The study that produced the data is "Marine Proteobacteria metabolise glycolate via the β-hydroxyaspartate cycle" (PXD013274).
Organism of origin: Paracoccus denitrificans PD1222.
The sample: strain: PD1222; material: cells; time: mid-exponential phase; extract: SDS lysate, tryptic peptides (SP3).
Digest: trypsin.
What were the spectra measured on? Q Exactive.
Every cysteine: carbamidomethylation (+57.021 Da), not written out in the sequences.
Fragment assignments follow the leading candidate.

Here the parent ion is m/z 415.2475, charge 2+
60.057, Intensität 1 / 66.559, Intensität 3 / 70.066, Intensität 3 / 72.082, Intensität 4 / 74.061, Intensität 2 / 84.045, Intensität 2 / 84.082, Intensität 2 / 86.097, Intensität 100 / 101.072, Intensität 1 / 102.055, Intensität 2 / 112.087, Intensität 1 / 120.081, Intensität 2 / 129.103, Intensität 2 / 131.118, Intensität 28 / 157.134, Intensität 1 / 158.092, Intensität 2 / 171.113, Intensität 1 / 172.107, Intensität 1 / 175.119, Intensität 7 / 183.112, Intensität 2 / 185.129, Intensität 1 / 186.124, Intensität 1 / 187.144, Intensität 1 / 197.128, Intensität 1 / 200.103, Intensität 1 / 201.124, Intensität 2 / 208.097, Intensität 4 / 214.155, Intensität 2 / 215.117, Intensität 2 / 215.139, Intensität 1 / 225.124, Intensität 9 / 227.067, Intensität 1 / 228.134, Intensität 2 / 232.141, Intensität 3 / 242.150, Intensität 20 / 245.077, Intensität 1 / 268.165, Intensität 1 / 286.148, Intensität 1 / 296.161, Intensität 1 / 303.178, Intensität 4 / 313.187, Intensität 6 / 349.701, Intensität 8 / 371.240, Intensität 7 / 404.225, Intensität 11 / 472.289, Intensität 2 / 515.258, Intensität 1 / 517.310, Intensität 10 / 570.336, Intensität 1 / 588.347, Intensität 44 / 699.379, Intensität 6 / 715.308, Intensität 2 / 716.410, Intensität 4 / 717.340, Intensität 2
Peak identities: L/I immonium (86.097) | y6 (588.347) | b2 (242.150) | y4 (404.225) | y5 (517.310) | b2-NH3 (225.124) | y7-H2O^2 (349.701) | y1 (175.119) | y7-NH3 (699.379) | b3 (313.187) | y3 (303.178) | y7 (716.410) | y2 (232.141) | a2 (214.155) | y1-NH3 (158.092) | Q-NH3 immonium (84.045) | y2-NH3 (215.117) | T immonium (74.061) | b3-NH3 (296.161) | Q immonium (101.072) | R-NH3 immonium (112.087) | int(QA) (200.103) | int(LT) (215.139) | y3-NH3 (286.148) | int(LT-CO) (187.144) | int(LT-H2O) (197.128) | int(QA-CO) (172.107) | int(AL) (185.129) | int(AL-CO) (157.134) | y6-H2O (570.336)
First choice: LQALTAGR, 99%
Monoisotopic mass: 828.4818 Da | Error: -1.6 ppm | Intensity explained: 78% | Backbone bonds with an ion: 7 of 7 | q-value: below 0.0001 | Protein match: Acetolactate synthase (Pden_2169, A1B417) | Protein's organism: Paracoccus denitrificans | Measured neutral mass: 828.480 Da | Stretches of unproven order: none